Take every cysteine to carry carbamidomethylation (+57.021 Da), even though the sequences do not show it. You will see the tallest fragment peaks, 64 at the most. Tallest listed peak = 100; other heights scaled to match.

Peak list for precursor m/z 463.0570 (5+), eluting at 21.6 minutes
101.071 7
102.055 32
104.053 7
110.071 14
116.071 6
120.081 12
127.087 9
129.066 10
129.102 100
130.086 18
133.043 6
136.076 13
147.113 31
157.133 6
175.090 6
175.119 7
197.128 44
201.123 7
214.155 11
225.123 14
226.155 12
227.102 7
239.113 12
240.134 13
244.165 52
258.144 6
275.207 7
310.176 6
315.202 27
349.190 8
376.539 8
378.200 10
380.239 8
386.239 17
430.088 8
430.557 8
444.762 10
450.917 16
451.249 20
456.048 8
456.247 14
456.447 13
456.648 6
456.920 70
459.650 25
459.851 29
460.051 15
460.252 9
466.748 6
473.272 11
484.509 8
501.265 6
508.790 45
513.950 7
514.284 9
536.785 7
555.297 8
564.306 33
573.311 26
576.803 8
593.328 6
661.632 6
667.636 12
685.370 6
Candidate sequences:
  KEKEKEPEKLDKLENSAAPK (0.90)
PTMs: none
Molecular formula: C100H171N27O35
Calculated monoisotopic mass: 2310.2431 Da
Error: +2.4 ppm
Intensity explained: 46%
Cleavages seen: 9 of 19
Explained peaks:
101.071 7 unknown
102.055 32 imm(E)
104.053 7 unknown
110.071 14 unknown
116.071 6 unknown
120.081 12 unknown
127.087 9 unknown
129.066 10 unknown
129.102 100 y1-H2O
130.086 18 y1-NH3
133.043 6 unknown
136.076 13 unknown
147.113 31 y1
157.133 6 unknown
175.090 6 unknown
175.119 7 unknown
197.128 44 unknown
201.123 7 unknown
214.155 11 unknown
225.123 14 unknown
226.155 12 y2-H2O
227.102 7 unknown
239.113 12 unknown
240.134 13 b2-H2O
244.165 52 y2
258.144 6 b2
275.207 7 unknown
310.176 6 unknown
315.202 27 y3
349.190 8 unknown
376.539 8 unknown
378.200 10 b6-NH3^2
380.239 8 unknown
386.239 17 b3
430.088 8 unknown
430.557 8 unknown
444.762 10 unknown
450.917 16 unknown
451.249 20 unknown
456.048 8 unknown
456.247 14 y5-NH3
456.447 13 unknown
456.648 6 unknown
456.920 70 unknown
459.650 25 prec-NH3^5
459.851 29 prec-NH3^5 iso1
460.051 15 prec-NH3^5 iso2
460.252 9 prec-NH3^5 iso3
466.748 6 unknown
473.272 11 y5
484.509 8 unknown
501.265 6 unknown
508.790 45 unknown
513.950 7 y14^3
514.284 9 y14^3 iso1
536.785 7 y10^2
555.297 8 b9-NH3^2
564.306 33 unknown
573.311 26 unknown
576.803 8 unknown
593.328 6 y11^2
661.632 6 unknown
667.636 12 unknown
685.370 6 y18^3

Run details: The origin of the sample is Homo sapiens. Digested with trypsin. The experiment used HCD for fragmentation.